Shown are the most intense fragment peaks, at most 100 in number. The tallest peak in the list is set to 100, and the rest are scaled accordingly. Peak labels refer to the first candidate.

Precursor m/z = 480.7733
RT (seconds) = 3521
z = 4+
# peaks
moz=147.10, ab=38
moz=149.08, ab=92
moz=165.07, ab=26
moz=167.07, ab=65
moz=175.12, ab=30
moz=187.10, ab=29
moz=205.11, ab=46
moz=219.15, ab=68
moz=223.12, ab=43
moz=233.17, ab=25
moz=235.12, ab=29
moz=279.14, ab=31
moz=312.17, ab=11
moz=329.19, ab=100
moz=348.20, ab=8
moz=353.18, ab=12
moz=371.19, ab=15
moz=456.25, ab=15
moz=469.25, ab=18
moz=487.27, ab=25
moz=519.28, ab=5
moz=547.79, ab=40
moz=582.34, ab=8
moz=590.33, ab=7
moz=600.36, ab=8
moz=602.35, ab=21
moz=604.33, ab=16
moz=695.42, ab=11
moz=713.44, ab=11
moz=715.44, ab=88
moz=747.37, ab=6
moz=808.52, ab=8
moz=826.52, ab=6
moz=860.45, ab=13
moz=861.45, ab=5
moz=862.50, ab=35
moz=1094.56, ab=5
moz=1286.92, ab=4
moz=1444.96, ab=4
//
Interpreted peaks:
ion	m/z
y1 +R	175.12
y3 +PG	329.19
y5 +GT	487.27
y6 +I	600.36
y7 +I	713.44
y8 +I	826.52
b6	747.37
b7 +I	860.45
b9 +PH	1094.56
b9++	547.79
b10++ +I	604.33
y3-NH3	312.17
y5-H2O	469.25
y6-H2O	582.34
y7-H2O	695.42
a2	233.17
int(IPH)	348.20
Best match: LFKEDNIPHIIIGTPGR
Assignment confidence: 0.99
Molecular formula: C88H142N24O24 | Explained intensity: 33% | Bond coverage: 8 of 16 | Source protein: RNA helicase (PF3D7_0209800, Q9TY94) | Species: Plasmodium falciparum | Neutral mass: 1919.064 Da | Residues whose order the peaks leave open: L1-N6, P8-H9, G13-T14, P15-G16

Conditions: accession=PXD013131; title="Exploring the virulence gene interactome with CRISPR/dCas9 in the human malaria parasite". Source organism: Plasmodium falciparum 3D7. Experimental condition: strain: 3D7. The proteins underwent trypsin digestion. Setup: Q Exactive HF-X, HCD.